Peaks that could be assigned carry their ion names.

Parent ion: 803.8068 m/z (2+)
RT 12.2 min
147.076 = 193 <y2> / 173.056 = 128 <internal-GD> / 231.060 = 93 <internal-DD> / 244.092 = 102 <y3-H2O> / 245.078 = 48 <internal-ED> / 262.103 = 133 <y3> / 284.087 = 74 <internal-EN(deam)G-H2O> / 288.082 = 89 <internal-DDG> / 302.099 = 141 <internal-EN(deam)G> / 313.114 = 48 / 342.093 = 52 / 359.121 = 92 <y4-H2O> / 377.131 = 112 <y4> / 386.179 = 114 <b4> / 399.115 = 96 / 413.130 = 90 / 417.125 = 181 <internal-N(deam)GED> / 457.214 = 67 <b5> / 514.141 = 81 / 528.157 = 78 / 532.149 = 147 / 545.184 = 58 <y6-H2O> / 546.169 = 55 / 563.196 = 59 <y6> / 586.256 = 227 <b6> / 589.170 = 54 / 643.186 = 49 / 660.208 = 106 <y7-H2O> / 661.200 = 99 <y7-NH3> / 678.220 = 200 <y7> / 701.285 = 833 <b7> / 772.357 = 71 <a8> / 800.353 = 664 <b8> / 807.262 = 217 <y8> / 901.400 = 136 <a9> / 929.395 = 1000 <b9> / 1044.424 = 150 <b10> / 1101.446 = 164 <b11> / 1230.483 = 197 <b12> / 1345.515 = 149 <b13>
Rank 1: GRGDAEDVEN(deam)GEDDGA - 0.99
Calculated monoisotopic mass: 1605.6027 Da
Mass error: -2.3 ppm
Source protein: Ribosomal RNA large subunit methyltransferase E (rlmE, A1B962)
Protein positions: 241-256
Protein's organism: Paracoccus denitrificans

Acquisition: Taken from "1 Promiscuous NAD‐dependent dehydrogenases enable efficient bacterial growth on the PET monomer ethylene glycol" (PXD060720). Source species: Paracoccus denitrificans SD1. Sample conditions: material: cells. Digestion was done with trypsin. Mass spectrometer: Orbitrap Exploris 480. Fragmentation method: HCD.